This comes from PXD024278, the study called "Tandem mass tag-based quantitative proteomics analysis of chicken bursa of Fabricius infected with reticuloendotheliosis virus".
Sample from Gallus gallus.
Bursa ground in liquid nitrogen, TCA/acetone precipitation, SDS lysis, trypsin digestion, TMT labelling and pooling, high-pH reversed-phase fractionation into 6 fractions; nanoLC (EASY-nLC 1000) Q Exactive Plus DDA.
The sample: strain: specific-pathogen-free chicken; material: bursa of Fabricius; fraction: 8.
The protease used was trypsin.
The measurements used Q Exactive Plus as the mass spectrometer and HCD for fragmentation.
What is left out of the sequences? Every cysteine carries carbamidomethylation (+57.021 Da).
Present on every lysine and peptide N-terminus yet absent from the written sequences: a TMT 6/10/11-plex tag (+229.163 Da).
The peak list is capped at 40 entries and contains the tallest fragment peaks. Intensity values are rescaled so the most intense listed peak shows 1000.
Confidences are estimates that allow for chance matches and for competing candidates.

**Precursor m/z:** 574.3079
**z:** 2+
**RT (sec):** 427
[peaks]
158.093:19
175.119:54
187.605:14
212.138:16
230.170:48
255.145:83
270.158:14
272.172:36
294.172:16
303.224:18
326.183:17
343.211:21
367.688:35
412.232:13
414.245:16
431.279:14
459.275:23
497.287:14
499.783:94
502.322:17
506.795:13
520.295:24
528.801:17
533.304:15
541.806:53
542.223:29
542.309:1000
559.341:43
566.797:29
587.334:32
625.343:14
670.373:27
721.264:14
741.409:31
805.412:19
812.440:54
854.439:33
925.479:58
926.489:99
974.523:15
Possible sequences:
#1 TQQM(ox)AAPR | very high
Mods: oxidation on M4
Calculated mass: 1146.6018 Da
Mass error: -0.5 ppm
Backbone bonds with an ion: 6 of 7
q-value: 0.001
Annotated peaks: 158.093 y1-NH3, 175.119 y1, 230.170 whole tag, 255.145 y2-NH3, 272.172 y2, 303.224 a1, 326.183 y3-NH3, 343.211 y3, 414.245 y4, 431.279 a2, 459.275 b2, 497.287 y5-CH4SO, 542.309 parent-CH4SO++, 559.341 a3, 587.334 b3, 625.343 y6-CH4SO, 670.373 b4-CH4SO, 741.409 b5-CH4SO, 805.412 b5